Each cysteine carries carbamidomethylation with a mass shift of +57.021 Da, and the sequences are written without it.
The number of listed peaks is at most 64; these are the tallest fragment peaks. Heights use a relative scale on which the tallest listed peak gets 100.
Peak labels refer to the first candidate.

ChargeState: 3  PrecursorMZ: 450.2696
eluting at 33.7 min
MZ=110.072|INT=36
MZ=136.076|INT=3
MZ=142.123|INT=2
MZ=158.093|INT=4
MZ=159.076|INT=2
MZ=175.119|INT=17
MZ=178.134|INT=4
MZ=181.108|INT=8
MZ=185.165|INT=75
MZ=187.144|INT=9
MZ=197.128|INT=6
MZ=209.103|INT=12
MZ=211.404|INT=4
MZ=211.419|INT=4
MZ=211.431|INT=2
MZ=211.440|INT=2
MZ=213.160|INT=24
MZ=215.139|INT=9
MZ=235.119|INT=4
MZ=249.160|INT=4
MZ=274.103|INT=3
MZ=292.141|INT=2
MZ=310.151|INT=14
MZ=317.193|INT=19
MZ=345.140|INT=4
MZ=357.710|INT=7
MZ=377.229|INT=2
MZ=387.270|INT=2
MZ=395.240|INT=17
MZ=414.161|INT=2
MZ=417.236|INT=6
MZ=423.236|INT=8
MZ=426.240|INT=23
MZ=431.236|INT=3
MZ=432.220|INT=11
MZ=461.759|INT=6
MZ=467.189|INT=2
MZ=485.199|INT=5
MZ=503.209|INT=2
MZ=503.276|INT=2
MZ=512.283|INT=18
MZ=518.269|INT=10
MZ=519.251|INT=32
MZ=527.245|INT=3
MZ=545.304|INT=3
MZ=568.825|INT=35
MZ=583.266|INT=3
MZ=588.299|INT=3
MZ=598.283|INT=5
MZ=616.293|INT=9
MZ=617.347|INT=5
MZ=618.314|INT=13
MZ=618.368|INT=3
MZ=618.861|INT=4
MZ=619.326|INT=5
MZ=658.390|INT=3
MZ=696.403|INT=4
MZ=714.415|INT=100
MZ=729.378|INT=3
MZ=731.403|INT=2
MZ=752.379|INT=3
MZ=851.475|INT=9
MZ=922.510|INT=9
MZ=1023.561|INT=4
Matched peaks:
110.07 → Imm-H
158.09 → y1-NH3
175.12 → y1
181.11 → int. AH-CO
185.17 → a2
187.14 → int. IT-CO
197.13 → int. IT-H2O
209.10 → int. AH
213.16 → b2
215.14 → int. IT
235.12 → int. HP
292.14 → int. TAH-H2O
310.15 → int. TAH
357.71 → y6^2
387.27 → y3
417.24 → y7-H2O^2
423.24 → int. ITAH
426.24 → y7^2
461.76 → y8^2
503.28 → y9-H2O^2
512.28 → y9^2
568.83 → y10^2
696.40 → y6-H2O
714.42 → y6
851.48 → y7
922.51 → y8
1023.56 → y9
Top candidate: LVITAHPTEIVR (confidence 99%)
Modified residues: none; Formula: C61H105N17O17; Calculated monoisotopic mass: 1347.7874 Da; Precursor mass error: -0.3 ppm; Intensity explained: 69%; From protein: Phosphoenolpyruvate carboxylase (ppc, P74299); Position in protein: 198-209; Species: Synechocystis sp.; Observed mass: 1347.787 Da; Residues whose order the peaks leave open: L1-V2, P7-E9, I10-V11

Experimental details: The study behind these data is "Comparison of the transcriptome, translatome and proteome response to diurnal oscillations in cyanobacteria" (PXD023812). The sample derives from Synechocystis sp. PCC 6803 substr. GT-I. Sample details: strain: PCC 6803 substrain GT-I; material: cells; medium: BG-11; setting: turbidostat photobioreactor, artificial day-night light regime, 7% CO2. Digestion of the proteins employed trypsin. Fragmentation: HCD; instrument: Q Exactive HF.